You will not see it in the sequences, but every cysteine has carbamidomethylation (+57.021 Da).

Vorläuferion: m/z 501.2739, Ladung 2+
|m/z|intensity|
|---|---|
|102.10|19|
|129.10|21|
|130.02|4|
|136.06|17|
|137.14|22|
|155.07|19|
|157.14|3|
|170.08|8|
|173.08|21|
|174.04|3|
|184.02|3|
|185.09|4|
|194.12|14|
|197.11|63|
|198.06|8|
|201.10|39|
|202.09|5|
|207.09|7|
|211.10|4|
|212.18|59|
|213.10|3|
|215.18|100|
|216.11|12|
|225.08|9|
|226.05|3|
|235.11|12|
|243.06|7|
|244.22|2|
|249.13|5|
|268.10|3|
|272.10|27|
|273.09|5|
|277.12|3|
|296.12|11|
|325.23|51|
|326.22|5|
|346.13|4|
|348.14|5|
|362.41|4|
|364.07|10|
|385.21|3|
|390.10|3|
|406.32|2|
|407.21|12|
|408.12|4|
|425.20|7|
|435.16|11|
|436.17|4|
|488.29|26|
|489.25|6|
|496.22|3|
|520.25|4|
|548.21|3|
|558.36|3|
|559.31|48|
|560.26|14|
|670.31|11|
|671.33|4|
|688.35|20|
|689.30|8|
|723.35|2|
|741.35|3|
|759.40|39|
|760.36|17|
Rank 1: EIAEAYLGK[Label:13C(6)15N(2)] (confidence 0.99)
Mods: a heavy SILAC label on K9 | Elemental formula: C39[13C]6H72N8[15N]2O15 | Monoisotopic mass: 1000.5321 Da | Intensity explained: 60% | Protein's organism: Homo sapiens | Neutral mass: 1000.533 Da
Fragment matches:
102.10  a1
136.06  immonium Y
137.14  y1-18
155.07  y1
194.12  y2-18
212.18  y2
215.18  a2
225.08  b2-18
243.06  b2
296.12  b3-18
325.23  y3
425.20  b4-18
488.29  y4
489.25  y4 iso1
496.22  b5-18
559.31  y5
560.26  y5 iso1
670.31  y6-18
688.35  y6
689.30  y6 iso1
741.35  y7-18
759.40  y7
760.36  y7 iso1

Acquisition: In terms of species, the sample is from Homo sapiens. Spectra were acquired on Orbitrap Fusion. The fragment scans are low resolution (about ±0.5 m/z).